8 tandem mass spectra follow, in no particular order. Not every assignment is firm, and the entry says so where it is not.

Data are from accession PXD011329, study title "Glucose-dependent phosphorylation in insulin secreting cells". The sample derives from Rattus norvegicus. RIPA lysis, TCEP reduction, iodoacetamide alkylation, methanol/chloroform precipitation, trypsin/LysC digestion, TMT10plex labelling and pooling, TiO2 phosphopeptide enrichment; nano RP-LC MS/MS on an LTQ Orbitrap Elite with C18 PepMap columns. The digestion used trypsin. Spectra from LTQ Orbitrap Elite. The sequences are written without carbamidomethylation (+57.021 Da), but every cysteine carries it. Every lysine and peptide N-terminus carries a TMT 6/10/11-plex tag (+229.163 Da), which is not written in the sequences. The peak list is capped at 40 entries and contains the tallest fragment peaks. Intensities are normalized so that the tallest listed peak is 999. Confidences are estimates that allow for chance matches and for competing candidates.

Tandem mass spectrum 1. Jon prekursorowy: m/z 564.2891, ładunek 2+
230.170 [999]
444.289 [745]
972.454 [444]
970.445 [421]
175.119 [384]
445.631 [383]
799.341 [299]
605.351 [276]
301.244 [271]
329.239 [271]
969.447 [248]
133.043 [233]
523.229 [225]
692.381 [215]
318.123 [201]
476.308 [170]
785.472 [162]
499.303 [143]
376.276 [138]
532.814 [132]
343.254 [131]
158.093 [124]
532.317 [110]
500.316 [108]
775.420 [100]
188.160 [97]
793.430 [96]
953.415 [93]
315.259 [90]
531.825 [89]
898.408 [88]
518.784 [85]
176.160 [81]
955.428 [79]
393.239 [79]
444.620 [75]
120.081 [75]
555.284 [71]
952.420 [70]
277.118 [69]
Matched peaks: y1 at 175.12, y4 at 523.23, y6 at 799.34, b1 at 329.24, b2 at 476.31, b3 at 605.35, b4 at 692.38, b5 at 793.43, y1-NH3 at 158.09, y2-NH3 at 318.12, b5-H2O at 775.42, a1 at 301.24, prec-H2O^2+ at 555.28, imm(F) at 120.08, imm(C(cam)) at 133.04, intact tag at 230.17
Peptide call: VFESTCR
Reliability: 0.99

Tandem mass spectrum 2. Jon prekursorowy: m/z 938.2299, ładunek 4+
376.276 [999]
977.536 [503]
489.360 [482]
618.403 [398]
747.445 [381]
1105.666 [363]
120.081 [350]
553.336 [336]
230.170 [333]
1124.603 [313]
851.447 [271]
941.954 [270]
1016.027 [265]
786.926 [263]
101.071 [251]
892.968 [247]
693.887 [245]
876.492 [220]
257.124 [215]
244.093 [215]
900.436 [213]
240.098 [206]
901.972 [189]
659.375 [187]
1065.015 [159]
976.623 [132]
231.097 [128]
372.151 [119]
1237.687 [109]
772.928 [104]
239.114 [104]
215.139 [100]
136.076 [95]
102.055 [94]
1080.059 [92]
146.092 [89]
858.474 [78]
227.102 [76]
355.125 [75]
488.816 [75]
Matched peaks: y1 at 376.28, y2 at 489.36, y3 at 618.40, y4 at 747.45, y5 at 876.49, y6 at 977.54, y7 at 1124.60, y8 at 1237.69, b4 at 976.62, b4^2+ at 488.82, b5 at 1105.67, b5^2+ at 553.34, b7^2+ at 659.38, b10^2+ at 900.44, b13^2+ at 1065.02, y5-H2O at 858.47, b8-H3PO4^2+ at 693.89, b9-H3PO4^2+ at 786.93, b10-H3PO4^2+ at 851.45, b11-H3PO4^2+ at 901.97, b11-H2O^2+ at 941.95, b13-H3PO4^2+ at 1016.03, b14-H3PO4^2+ at 1080.06, TL internal at 215.14, EP internal at 227.10, ET internal at 231.10, DQ internal at 244.09, QQ internal at 257.12, DQQ internal at 372.15, imm(Q) at 101.07, imm(E) at 102.06, imm(F) at 120.08, intact tag at 230.17
Peptide call: KEFLEPDS[Phospho]WETLDQQQLFTEEELK
Reliability: 0.99

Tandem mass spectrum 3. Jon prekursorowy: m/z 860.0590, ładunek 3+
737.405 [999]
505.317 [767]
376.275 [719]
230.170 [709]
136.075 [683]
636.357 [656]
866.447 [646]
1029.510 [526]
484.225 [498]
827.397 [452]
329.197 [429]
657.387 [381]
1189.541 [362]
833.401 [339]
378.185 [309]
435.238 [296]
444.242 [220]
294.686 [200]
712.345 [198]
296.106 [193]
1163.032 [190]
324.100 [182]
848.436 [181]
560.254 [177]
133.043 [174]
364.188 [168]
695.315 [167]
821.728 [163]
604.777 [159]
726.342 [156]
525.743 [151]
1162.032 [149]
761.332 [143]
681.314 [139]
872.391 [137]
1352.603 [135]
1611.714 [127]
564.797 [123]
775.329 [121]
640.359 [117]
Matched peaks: y1 at 376.28, y2 at 505.32, y3 at 636.36, y4 at 737.41, y5 at 866.45, y6 at 1029.51, y7 at 1189.54, y8 at 1352.60, y11 at 1611.71, b3^2+ at 294.69, b4^2+ at 378.19, b6^2+ at 484.23, b10^2+ at 695.32, b11^2+ at 775.33, y5-H2O at 848.44, b4-H3PO4 at 657.39, b4-H3PO4^2+ at 329.20, b6-H3PO4^2+ at 435.24, b7-H2O^2+ at 525.74, b9-H3PO4^2+ at 564.80, b9-H2O^2+ at 604.78, b11-H3PO4^2+ at 726.34, b13-H3PO4^2+ at 872.39, prec-H3PO4^3+ at 827.40, YC-CO internal at 296.11, YC internal at 324.10, imm(C(cam)) at 133.04, imm(Y) at 136.08, intact tag at 230.17
Peptide call: TTRS[Phospho]PDTSAYCYETMEK
Reliability: 0.98

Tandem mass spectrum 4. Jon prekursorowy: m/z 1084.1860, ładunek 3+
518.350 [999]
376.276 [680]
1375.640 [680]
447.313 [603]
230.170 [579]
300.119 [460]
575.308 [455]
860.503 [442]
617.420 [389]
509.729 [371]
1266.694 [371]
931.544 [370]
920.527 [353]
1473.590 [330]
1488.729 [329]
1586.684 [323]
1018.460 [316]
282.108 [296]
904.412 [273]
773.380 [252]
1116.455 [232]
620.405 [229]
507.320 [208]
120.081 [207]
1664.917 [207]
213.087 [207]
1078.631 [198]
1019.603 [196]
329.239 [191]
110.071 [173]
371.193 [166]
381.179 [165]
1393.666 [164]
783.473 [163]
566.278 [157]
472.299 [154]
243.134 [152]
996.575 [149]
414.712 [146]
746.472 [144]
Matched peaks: y1 at 376.28, y2 at 447.31, y3 at 518.35, y4 at 617.42, y5 at 746.47, y6 at 860.50, y7 at 931.54, y8 at 1078.63, y10 at 1266.69, b1 at 329.24, b3 at 575.31, b10 at 1473.59, b11 at 1586.68, b5-H3PO4 at 773.38, b6-H3PO4 at 904.41, b7-H3PO4 at 1018.46, PD internal at 213.09, LE internal at 243.13, PDS-H2O internal at 282.11, PDS internal at 300.12, EVAA internal at 371.19, imm(F) at 120.08, intact tag at 230.17
Peptide call: VMDES[Phospho]MNLEDIPDSVSTFANEVAAK
Reliability: 0.99

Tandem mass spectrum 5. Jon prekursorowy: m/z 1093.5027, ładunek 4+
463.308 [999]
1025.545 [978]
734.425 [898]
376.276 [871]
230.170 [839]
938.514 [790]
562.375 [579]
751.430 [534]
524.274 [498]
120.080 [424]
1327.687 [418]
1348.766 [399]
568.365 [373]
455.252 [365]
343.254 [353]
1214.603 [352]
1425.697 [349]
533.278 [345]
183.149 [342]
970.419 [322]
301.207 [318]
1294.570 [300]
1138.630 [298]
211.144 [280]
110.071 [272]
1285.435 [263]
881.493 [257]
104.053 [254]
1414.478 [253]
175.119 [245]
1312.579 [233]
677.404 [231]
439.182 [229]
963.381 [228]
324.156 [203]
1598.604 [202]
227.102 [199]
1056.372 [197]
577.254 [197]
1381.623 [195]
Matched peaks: y1 at 376.28, y2 at 463.31, y3 at 562.38, y4 at 677.40, y5 at 734.43, y6 at 881.49, y7 at 938.51, y8 at 1025.55, y9 at 1138.63, y11 at 1348.77, y23^2+ at 1381.62, b1 at 343.25, b3 at 568.37, b10 at 1312.58, b10-H3PO4 at 1214.60, b10-H2O at 1294.57, b11-H3PO4 at 1327.69, IP-CO internal at 183.15, IP internal at 211.14, PE internal at 227.10, PPE internal at 324.16, PPED internal at 439.18, imm(M) at 104.05, imm(F) at 120.08, intact tag at 230.17
Peptide call: LPQS[Phospho]GSQSSMIPSPPEDDEEEDNDEPLLSGFGDVSK
Reliability: 0.45
Next best: LPQSGS[Phospho]QSSMIPSPPEDDEEEDNDEPLLSGFGDVSK, probability 0.40
These differ only in where the modification sits.

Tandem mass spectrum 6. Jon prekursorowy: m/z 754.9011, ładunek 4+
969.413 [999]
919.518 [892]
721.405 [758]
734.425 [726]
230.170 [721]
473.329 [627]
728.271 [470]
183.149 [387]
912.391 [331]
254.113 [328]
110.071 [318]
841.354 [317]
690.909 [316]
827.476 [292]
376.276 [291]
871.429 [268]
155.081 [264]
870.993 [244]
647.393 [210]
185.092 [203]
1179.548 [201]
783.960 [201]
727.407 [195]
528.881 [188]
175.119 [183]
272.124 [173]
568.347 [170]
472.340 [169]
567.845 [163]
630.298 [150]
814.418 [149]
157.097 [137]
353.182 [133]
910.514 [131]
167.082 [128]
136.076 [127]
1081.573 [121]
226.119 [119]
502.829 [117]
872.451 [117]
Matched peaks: y1 at 376.28, y2 at 473.33, y5^2+ at 502.83, y8^2+ at 647.39, y9^2+ at 690.91, y10^2+ at 734.43, y11^2+ at 783.96, y12^2+ at 827.48, y13^2+ at 870.99, y14^2+ at 919.52, b4 at 728.27, b5 at 841.35, b6 at 912.39, b7 at 969.41, b9 at 1179.55, y14-H2O^2+ at 910.51, b4-H3PO4 at 630.30, b6-H3PO4 at 814.42, b7-H3PO4 at 871.43, b9-H3PO4 at 1081.57, GP internal at 155.08, PS-CO internal at 157.10, PS-H2O internal at 167.08, PS internal at 185.09, AGP internal at 226.12, PSS-H2O internal at 254.11, PSS internal at 272.12, intact tag at 230.17
Peptide call: SS[Phospho]EDLAGPLPSSVSSSTTSSKPK
Reliability: 0.65
Next best: S[Phospho]SEDLAGPLPSSVSSSTTSSKPK, probability 0.30
These differ only in where the modification sits.

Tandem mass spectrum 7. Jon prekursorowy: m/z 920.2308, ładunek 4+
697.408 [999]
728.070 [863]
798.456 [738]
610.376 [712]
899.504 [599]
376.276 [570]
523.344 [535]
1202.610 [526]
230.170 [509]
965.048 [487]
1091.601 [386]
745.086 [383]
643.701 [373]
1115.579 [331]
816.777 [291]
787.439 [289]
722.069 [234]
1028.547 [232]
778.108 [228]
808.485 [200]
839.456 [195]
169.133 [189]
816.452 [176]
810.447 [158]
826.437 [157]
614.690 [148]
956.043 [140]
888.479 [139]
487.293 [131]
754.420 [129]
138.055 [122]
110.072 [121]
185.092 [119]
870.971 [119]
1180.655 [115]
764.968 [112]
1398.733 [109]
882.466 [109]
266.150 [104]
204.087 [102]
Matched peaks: y1 at 376.28, y2 at 523.34, y3 at 610.38, y4 at 697.41, y5 at 798.46, y6 at 899.50, y7 at 1028.55, y8 at 1115.58, y9 at 1202.61, y11 at 1398.73, b4^2+ at 487.29, b7^2+ at 764.97, b8^2+ at 808.49, b10^3+ at 614.69, b11^2+ at 965.05, b11^3+ at 643.70, b11-H2O^2+ at 956.04, b14-H3PO4^2+ at 1091.60, SP internal at 185.09, intact tag at 230.17
Peptide call: QEKEPTKSPESPSS[Phospho]PVSSETTSSFK
Reliability: 0.45
Next best: QEKEPTKSPES[Phospho]PSSPVSSETTSSFK, probability 0.40; QEKEPTKSPESPS[Phospho]SPVSSETTSSFK, probability 0.10
These differ only in where the modification sits.

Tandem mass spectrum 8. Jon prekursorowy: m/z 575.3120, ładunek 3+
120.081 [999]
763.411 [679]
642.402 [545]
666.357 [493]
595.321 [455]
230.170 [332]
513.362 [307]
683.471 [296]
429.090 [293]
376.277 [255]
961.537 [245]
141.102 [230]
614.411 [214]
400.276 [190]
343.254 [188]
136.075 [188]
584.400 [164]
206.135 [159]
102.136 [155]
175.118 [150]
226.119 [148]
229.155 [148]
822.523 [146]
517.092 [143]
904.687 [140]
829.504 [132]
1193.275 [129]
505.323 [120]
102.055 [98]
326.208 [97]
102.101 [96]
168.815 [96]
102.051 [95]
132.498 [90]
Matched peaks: y1 at 175.12, y5 at 595.32, y6 at 666.36, y7 at 763.41, b1 at 343.25, b2 at 400.28, b3 at 513.36, b4 at 642.40, a4 at 614.41, imm(E) at 102.06, imm(F) at 120.08, intact tag at 230.17
Peptide call: LGLEFGDPASSVFR
Reliability: 0.99